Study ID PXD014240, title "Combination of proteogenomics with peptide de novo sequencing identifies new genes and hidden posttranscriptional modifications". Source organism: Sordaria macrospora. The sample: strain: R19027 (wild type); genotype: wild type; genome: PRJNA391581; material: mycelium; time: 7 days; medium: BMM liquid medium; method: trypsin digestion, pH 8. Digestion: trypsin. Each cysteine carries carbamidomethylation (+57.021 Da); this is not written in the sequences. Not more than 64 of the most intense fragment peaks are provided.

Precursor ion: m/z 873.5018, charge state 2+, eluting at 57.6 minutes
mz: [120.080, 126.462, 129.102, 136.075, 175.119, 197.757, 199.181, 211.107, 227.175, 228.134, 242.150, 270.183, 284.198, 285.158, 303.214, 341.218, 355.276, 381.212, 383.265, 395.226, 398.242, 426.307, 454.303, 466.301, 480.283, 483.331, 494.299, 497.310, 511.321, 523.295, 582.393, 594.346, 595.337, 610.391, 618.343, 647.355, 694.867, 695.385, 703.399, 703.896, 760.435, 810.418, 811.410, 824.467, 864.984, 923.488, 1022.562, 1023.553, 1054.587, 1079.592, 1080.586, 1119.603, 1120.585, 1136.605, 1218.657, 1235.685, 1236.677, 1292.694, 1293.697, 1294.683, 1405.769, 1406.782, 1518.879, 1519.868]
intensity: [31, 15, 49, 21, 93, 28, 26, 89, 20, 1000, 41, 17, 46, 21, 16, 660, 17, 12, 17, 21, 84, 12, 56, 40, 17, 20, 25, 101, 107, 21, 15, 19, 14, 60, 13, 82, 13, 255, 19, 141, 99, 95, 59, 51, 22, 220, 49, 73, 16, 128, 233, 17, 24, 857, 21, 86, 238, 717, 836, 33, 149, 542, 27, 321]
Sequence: VQIIGVGGVLDTAGYKR, 0.99
Modified residues: none
Formula: C78H132N22O23
Calculated mass: 1744.9836 Da
Error: +3.1 ppm
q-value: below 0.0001
Protein: Dihydroorotate dehydrogenase (fumarate) (SMACR_05569, A0A8S8ZEF4)
Position in protein: 320-336
Taxon: Sordaria macrospora
Neutral mass: 1744.989 Da
Residues the ladder does not order: V1-Q2, G14-Y15
Fragment ions: {"y1": 175.119, "y2": 303.214, "y4": 523.295, "y5": 594.346, "y6": 695.385, "y7": 810.418, "y8": 923.488, "y9": 1022.562, "y10": 1079.592, "y11": 1136.605, "y12": 1235.685, "y12++": 618.343, "y13": 1292.694, "y14": 1405.769, "y14++": 703.399, "y15": 1518.879, "b2": 228.134, "b3": 341.218, "b4": 454.303, "b5": 511.321, "b6": 610.391, "y12-NH3": 1218.657, "b2-NH3": 211.107, "b5-NH3": 494.299, "a4": 426.307, "a5": 483.331, "a6": 582.393, "precursor-NH3++": 864.984, "int. II-CO": 199.181, "int. II": 227.175, "int. QI": 242.150, "int. IGV": 270.183, "int. IIG": 284.198, "int. IIGV": 383.265, "immonium Y": 136.075, "y13 13C": 1293.697}